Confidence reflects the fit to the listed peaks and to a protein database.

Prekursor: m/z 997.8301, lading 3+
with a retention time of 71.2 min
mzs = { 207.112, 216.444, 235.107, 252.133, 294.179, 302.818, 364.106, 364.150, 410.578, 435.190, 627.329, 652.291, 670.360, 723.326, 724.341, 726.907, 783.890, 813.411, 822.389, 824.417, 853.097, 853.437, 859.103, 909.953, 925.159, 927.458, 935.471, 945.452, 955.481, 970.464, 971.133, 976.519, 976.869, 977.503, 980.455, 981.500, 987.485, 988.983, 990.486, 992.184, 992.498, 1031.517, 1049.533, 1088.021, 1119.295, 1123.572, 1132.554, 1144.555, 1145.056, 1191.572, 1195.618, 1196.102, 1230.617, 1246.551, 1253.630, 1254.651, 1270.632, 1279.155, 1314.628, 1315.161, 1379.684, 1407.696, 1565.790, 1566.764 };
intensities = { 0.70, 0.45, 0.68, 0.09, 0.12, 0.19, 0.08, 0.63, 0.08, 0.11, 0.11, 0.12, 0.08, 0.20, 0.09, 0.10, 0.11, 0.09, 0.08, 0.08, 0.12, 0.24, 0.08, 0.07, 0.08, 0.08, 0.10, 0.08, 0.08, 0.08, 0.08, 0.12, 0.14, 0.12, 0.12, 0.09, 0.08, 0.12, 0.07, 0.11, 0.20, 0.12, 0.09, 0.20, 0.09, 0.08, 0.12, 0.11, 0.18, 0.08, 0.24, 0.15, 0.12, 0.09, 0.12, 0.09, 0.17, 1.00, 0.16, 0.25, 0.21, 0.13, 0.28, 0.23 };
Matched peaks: 294.179: y2 +FK, 652.291: y6, 723.326: y7 +A, 822.389: y8 +V, 935.471: y9 +L, 670.360: y12^2 +KEF, 1565.790: y14 +PE, 987.485: y18^2, 1088.021: y20^2 +NS, 1230.617: y23^2 +ATI, 1279.155: y24^2 +P, 235.107: b2 +SF, 364.150: b3 +E, 435.190: b4 +A, 955.481: b18^2, 1270.632: y24-NH3^2, 207.112: a2
Proposed peptides: {"SFEAPATINSASLHPEKEFLVAGGEDFK": 0.99}
Modified residues: none; Chemical formula: C135H203N33O44; Theoretical neutral mass: 2990.4662 Da; Error: +0.8 ppm; Intensity explained: 44%; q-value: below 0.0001; Protein: Serine-threonine kinase receptor-associated protein (Strap, Q9Z1Z2); Location: 219-246; Measured neutral mass: 2990.468 Da

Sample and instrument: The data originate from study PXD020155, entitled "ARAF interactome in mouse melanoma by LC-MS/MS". Sample species: Mus musculus. Conditions of this sample: strain: NRAS-mutated mouse melanoma cells; material: cultured melanoma cells; medium: HAM F-12 with 10% fetal bovine serum; extract: anti-ARAF immunoprecipitation, on-bead tryptic digest. Enzyme: trypsin. Instrument = Q Exactive HF-X; fragmentation = HCD.